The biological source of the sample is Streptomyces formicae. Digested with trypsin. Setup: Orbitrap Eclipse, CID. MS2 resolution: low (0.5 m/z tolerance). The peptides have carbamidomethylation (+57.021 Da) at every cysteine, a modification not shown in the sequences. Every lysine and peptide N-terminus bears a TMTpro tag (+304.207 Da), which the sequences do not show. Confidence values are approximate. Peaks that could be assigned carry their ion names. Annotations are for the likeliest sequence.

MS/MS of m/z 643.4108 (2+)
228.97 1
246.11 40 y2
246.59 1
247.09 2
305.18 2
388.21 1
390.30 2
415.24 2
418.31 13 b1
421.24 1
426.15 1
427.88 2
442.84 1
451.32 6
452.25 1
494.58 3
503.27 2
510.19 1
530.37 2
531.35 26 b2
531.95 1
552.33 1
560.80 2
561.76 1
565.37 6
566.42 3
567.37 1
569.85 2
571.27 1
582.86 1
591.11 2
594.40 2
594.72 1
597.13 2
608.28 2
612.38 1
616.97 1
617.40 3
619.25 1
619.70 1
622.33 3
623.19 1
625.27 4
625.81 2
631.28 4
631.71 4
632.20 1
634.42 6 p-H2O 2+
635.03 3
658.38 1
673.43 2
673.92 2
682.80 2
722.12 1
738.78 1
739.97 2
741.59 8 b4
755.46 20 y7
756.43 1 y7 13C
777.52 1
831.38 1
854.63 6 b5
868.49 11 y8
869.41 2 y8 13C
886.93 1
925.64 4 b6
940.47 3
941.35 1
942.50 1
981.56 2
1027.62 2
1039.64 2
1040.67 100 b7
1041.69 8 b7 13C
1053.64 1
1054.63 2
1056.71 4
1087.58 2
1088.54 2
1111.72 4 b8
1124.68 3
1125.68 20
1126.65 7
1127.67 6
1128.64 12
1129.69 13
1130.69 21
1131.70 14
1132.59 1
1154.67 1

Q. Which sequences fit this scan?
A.
#1 LLPLIADAR | very high